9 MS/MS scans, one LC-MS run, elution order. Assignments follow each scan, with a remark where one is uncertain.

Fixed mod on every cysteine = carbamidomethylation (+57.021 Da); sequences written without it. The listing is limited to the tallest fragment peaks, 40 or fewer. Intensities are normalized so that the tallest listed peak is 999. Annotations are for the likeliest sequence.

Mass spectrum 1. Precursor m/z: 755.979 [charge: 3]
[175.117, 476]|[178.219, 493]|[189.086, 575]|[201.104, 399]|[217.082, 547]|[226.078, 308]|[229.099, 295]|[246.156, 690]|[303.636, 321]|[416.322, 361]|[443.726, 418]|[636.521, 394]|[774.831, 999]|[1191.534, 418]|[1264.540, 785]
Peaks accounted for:
| m/z | ion |
|---|---|
| 1191.53 | y10 |
| 774.83 | y13(2+) |
| 217.08 | b2 |
| 189.09 | a2 |
Best candidate: SEENEEPMETDQNAKEEEK (low)
Neutral mass: 2264.915 Da

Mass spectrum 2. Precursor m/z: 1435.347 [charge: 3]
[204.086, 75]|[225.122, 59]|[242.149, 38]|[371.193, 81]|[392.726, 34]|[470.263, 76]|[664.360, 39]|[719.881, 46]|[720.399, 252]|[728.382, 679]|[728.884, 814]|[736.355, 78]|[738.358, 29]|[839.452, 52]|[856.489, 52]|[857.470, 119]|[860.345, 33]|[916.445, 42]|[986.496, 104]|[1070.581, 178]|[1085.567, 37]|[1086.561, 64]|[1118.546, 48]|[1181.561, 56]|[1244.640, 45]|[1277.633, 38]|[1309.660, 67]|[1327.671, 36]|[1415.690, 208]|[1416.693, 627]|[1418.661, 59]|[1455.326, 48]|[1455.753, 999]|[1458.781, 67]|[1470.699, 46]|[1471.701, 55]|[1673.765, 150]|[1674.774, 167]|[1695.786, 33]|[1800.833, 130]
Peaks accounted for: none
Best candidate: not identified
Neutral mass: 4303.019 Da

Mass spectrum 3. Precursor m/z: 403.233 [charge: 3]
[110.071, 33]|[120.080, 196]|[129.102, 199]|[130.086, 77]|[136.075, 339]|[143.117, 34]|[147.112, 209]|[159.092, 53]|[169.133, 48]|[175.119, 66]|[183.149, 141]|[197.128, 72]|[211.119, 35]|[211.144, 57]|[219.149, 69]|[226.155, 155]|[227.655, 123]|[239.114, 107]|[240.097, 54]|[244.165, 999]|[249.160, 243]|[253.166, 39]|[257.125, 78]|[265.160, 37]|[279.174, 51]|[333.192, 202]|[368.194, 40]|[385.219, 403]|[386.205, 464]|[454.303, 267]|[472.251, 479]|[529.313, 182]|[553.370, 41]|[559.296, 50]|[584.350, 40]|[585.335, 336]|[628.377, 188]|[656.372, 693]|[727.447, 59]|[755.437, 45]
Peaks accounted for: none
Best candidate: no reliable match
Neutral mass: 1206.677 Da

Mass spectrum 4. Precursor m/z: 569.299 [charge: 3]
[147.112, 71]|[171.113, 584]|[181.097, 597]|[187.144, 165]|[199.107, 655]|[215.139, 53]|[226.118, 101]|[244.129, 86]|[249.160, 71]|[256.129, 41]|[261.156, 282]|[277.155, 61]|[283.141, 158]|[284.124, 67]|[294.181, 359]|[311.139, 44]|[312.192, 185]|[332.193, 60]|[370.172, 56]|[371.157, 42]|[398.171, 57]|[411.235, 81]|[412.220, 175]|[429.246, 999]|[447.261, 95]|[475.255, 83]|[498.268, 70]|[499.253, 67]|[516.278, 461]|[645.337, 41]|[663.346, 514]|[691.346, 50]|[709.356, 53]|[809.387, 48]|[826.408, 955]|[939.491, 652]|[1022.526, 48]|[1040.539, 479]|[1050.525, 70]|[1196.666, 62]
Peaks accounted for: none
Best candidate: unassigned
Neutral mass: 1704.875 Da

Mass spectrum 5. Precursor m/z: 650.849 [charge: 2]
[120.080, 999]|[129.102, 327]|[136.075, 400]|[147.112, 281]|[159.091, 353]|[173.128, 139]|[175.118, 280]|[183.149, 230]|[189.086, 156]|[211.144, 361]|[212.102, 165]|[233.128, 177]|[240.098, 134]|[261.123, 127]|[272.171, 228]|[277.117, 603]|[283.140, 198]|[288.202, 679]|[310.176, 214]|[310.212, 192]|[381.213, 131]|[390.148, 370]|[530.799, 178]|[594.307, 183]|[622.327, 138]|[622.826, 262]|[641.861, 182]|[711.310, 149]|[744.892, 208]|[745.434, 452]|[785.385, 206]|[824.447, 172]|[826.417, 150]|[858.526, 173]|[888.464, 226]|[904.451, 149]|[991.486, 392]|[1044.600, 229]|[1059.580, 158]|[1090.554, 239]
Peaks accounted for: none
Best candidate: no confident match
Neutral mass: 1299.683 Da

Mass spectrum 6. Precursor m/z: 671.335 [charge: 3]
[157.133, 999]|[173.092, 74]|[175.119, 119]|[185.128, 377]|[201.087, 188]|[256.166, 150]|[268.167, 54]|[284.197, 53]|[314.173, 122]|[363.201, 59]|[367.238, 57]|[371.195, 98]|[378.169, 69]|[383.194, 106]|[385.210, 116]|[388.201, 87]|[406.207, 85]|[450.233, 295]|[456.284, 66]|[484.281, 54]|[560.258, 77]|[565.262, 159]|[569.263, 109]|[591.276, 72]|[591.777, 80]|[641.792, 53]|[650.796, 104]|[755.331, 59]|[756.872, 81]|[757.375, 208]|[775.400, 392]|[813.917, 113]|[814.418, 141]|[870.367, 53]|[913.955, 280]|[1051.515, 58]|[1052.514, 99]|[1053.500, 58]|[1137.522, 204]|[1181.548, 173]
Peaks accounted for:
| m/z | ion |
|---|---|
| 175.12 | y1 |
| 363.20 | y3 |
| 450.23 | y4 |
| 565.26 | b6 |
Best candidate: IGSGYSGTVRGHIYNSTSR (low)
Neutral mass: 2010.983 Da

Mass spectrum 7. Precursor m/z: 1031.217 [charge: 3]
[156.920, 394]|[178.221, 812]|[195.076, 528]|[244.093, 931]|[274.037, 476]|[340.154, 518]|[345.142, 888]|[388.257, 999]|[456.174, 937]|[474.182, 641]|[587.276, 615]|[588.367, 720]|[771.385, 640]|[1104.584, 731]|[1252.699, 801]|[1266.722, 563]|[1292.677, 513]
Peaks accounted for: none
Best candidate: no peptide assigned
Neutral mass: 3090.629 Da

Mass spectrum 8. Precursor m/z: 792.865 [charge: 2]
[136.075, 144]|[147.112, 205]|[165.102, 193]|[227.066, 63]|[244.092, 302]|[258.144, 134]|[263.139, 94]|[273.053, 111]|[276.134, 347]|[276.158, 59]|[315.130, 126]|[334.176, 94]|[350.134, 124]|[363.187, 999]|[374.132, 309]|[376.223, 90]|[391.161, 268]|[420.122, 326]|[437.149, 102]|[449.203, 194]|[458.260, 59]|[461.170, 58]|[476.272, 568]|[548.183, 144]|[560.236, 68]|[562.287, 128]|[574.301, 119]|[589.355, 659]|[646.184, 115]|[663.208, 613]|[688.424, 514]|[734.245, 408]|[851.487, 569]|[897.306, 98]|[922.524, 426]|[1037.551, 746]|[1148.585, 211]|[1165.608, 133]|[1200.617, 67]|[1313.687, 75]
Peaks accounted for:
| m/z | ion |
|---|---|
| 1148.59 | y10 |
| 350.13 | b3 |
Best candidate: DFSSMRTNIGM(+15.99)PGR (very low) or WNTDSVEEFLSEK picked at isotope +1 (very low) or DFSSM(+15.99)RTNIGMPGR (very low)
Neutral mass: 1583.715 Da

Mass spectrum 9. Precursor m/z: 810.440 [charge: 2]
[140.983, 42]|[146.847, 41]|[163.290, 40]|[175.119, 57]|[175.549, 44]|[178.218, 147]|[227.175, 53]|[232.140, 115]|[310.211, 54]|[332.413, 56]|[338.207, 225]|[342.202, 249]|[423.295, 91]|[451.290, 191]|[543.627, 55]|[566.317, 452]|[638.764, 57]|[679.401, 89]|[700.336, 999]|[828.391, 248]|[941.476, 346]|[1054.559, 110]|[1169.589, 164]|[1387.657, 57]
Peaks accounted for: none
Best candidate: unknown
Neutral mass: 1618.865 Da

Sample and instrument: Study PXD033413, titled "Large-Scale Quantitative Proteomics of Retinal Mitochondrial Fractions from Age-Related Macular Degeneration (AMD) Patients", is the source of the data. The sample was sourced from Homo sapiens. The peptides result from digestion with trypsin. Spectrometer: Orbitrap Fusion Lumos.